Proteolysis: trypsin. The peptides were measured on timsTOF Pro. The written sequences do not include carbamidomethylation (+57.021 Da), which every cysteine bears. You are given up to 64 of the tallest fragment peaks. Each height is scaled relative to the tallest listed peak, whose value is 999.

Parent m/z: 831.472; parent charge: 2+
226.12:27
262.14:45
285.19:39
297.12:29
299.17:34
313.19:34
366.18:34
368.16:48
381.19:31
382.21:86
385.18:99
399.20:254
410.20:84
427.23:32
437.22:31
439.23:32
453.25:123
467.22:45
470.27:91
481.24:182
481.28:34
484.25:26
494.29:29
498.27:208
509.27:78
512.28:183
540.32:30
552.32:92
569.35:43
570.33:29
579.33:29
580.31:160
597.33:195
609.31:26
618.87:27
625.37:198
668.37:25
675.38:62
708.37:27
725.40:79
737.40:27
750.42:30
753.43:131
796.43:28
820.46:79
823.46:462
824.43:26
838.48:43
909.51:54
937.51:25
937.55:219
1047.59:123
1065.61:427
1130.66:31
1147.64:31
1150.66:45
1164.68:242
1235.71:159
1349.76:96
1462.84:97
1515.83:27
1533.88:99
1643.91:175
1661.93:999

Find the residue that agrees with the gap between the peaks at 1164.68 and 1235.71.
The difference is 71.03, which corresponds to alanine (A), residue mass 71.04.

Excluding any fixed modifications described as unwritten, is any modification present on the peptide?
No.

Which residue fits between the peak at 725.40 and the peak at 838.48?
The separation is 113.08, consistent with leucine or isoleucine (L/I) at residue mass 113.08.

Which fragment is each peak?
262.14 [y2+] | 399.20 [y3+] | 512.28 [y4+] | 625.37 [y5+] | 753.43 [y6+] | 937.55 [y8+] | 1065.61 [y9+] | 1164.68 [y10+] | 1235.71 [y11+] | 1349.76 [y12+] | 675.38 [y12++] | 1462.84 [y13+] | 1533.88 [y14+] | 313.19 [b4+] | 427.23 [b5+] | 498.27 [b6+] | 597.33 [b7+] | 725.40 [b8+] | 838.48 [b9+] | 909.51 [b10+] | 1150.66 [b12+] | 1515.83 [b15+] | 381.19 [y3-H2O+] | 1047.59 [y9-H2O+] | 1147.64 [y10-NH3+] | 410.20 [b5-NH3+] | 481.24 [b6-NH3+] | 579.33 [b7-H2O+] | 580.31 [b7-NH3+] | 708.37 [b8-NH3+] | 285.19 [a4+] | 470.27 [a6+] | 1661.93 [parent+] | 299.17 [int. ALN] | 366.18 [int. LHD]

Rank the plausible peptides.
GAALNAVQIAQLLHDK
Conf.: 0.99